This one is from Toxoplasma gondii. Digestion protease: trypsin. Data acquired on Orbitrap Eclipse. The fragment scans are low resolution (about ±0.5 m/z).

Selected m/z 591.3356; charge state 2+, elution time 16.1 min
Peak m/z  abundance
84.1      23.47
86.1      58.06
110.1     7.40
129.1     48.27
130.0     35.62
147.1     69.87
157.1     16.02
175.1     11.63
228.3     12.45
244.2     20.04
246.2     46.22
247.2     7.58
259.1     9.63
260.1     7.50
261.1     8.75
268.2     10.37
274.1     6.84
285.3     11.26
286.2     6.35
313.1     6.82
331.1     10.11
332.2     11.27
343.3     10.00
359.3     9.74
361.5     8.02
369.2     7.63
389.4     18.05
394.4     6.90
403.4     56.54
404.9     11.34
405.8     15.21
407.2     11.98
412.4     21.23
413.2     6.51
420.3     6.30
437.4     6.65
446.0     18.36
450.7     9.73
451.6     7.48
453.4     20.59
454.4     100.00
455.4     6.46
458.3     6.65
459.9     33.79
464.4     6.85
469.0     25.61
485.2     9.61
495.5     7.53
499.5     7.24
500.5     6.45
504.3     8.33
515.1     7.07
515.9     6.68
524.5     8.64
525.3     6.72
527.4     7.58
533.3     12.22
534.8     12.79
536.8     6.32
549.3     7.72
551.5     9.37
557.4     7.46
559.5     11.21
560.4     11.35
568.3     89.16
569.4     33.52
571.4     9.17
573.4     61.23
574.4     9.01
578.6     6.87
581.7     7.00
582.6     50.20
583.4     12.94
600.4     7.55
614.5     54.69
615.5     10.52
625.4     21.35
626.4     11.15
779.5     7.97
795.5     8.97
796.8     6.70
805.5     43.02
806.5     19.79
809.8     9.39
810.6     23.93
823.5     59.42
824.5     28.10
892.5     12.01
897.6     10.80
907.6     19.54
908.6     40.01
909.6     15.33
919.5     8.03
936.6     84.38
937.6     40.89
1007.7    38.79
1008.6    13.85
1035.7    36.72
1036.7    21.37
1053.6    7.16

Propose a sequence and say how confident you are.
RQPADGPTLVK (prob. 0.99)

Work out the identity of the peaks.
86.1 is imm. L/I | 129.1 is a_1 or y_1-H2O | 147.1 is y_1 | 228.3 is y_2-H2O | 246.2 is y_2 | 268.2 is b_2-NH3 | 285.3 is b_2 | 359.3 is y_3 | 412.4 is b_8 2+ | 453.4 is b_4 | 469.0 is b_9 2+ | 557.4 is y_5 | 568.3 is b_5 | 569.4 is b_5 iso1 | 582.6 is prec-H2O 2+ | 614.5 is y_6 | 615.5 is y_6 iso1 | 625.4 is b_6 | 626.4 is b_6 iso1 | 795.5 is a_8 | 805.5 is b_8-H2O | 806.5 is b_8-H2O iso1 | 823.5 is b_8 | 824.5 is b_8 iso1 | 897.6 is y_9 | 919.5 is b_9-NH3 | 936.6 is b_9 | 937.6 is b_9 iso1 | 1035.7 is b_10 | 1036.7 is b_10 iso1

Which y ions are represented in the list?
y1, y2, y3, y5, y6 and y9.

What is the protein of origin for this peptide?
Uncharacterized protein (TGME49_226290, S8GFA6), residues 15 to 25.

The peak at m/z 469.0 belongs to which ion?
For m/z 469.0, the assignment is b_9 2+: the first 9 residues (RQPADGPTL), charge 2+.